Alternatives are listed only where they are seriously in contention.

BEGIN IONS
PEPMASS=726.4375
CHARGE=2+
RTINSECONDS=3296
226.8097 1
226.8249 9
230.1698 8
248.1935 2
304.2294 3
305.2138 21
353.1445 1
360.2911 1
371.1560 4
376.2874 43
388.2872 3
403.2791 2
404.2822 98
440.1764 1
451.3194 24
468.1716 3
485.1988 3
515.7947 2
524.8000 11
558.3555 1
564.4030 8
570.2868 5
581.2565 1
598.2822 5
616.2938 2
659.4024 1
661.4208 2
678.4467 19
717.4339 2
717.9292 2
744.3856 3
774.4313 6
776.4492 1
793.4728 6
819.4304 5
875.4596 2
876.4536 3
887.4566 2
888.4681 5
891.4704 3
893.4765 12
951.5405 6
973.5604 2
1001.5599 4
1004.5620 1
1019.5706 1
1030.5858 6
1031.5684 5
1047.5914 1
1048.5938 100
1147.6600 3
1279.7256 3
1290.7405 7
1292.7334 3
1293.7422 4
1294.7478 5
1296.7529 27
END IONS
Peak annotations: 305.2138 = intact tag, 371.1560 = internal PGTD, 376.2874 = a(1), 404.2822 = b(1), 451.3194 = y(1), 485.1988 = internal PGTDN, 515.7947 = y(7)-H2O²⁺, 524.8000 = y(7)²⁺, 558.3555 = b(3), 564.4030 = y(2), 598.2822 = internal PGTDNL, 659.4024 = b(4), 661.4208 = y(3)-NH3, 678.4467 = y(3), 717.4339 = precursor-H2O²⁺, 717.9292 = precursor-NH3²⁺, 774.4313 = b(5), 776.4492 = y(4)-NH3, 793.4728 = y(4), 888.4681 = b(6), 951.5405 = y(6), 973.5604 = a(7), 1001.5599 = b(7), 1030.5858 = y(7)-H2O, 1031.5684 = y(7)-NH3, 1048.5938 = y(7)
Candidate peptides:
1) [TMTpro]-VPGTDNLK[TMTpro] - 0.99
Modified residues: a TMTpro tag on the N-terminus and a TMTpro tag on K8; Molecular formula: C52[13C]14H112N12[15N]4O19; Calculated monoisotopic mass: 1450.8641 Da; Precursor error: -2.5 ppm; Explained intensity: 75%; Bond coverage: 7 of 7; Species: Bdellovibrio bacteriovorus; Measured neutral mass: 1450.860 Da

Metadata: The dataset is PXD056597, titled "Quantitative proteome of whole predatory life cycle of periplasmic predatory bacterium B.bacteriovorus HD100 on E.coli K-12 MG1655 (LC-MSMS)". The specimen is from Bdellovibrio bacteriovorus HD100. Sample conditions: strain: HD100 and K-12 MG1655; material: cell pellet; genotype: wild type; medium: Ca/HEPES buffer. enzyme=trypsin. Analysis was carried out on Orbitrap Fusion Lumos.